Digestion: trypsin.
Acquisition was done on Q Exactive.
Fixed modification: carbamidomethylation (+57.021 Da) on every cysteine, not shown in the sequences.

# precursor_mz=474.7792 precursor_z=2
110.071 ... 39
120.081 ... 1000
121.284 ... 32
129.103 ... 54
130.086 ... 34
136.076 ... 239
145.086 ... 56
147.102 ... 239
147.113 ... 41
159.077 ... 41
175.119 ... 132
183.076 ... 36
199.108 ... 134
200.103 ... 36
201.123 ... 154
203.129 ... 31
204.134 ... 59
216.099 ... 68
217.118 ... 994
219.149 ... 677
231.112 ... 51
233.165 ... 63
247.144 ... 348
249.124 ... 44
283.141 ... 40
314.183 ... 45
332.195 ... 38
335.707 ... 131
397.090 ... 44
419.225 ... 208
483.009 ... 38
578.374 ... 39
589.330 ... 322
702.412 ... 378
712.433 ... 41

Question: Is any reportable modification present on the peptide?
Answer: No, none to report.

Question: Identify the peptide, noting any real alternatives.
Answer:
#1 VFLGISQGK | 0.99

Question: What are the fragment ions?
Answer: 120.081 -> Imm-F, 129.103 -> y1-H2O, 130.086 -> y1-NH3, 147.113 -> y1, 201.123 -> int(IS), 204.134 -> y2, 216.099 -> int(SQ), 219.149 -> a2, 247.144 -> b2, 314.183 -> y3-H2O, 332.195 -> y3, 419.225 -> y4, 589.330 -> y6, 702.412 -> y7

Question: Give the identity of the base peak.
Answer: Ion: Imm-F. m/z: 120.081. Corresponds to the immonium ion of phenylalanine.